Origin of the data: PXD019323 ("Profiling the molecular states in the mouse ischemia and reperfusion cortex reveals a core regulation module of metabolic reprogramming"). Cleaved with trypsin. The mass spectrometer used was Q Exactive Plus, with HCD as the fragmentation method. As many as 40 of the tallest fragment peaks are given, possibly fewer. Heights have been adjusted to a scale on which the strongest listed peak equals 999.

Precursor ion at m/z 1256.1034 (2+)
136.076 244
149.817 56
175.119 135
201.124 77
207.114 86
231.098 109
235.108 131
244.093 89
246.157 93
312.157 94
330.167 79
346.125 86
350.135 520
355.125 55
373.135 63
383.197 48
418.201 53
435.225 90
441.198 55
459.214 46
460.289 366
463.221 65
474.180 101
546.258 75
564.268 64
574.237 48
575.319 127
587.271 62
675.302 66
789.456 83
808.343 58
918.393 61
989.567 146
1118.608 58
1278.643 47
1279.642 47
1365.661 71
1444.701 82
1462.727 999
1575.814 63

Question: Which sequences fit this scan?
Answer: YADLTEDQLPSC(+57.02)ESLK(+86.04)DTIAR 90%

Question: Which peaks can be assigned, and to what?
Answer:
m/z 1462.727: y12
m/z 350.135: b3
m/z 460.289: y4
m/z 136.076: immonium Y
m/z 989.567: y8
m/z 175.119: y1
m/z 235.108: b2
m/z 575.319: y5
m/z 231.098: int(TE)
m/z 246.157: y2
m/z 435.225: a4
m/z 244.093: int(DQ)
m/z 346.125: int(TED)
m/z 207.114: a2
m/z 789.456: y6
m/z 330.167: int(K(+86.04)D)
m/z 201.124: int(SL)
m/z 546.258: b5-H2O
m/z 1365.661: y11
m/z 675.302: b6-H2O
m/z 463.221: b4
m/z 564.268: b5
m/z 1575.814: y13
m/z 373.135: int(EDQ)
m/z 918.393: b8-H2O
m/z 1118.608: y9
m/z 808.343: b7
m/z 355.125: int(EDQ-H2O)
m/z 1279.642: y10 isotope
m/z 1278.643: y10

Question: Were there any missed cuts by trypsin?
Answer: There are none.

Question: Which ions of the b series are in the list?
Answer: b2, b3, b4, b5 and b7.

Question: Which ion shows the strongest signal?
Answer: The ion y12 gives the peak at m/z 1462.727; it corresponds to the last 12 residues (PSCESLKDTIAR), charge 1+.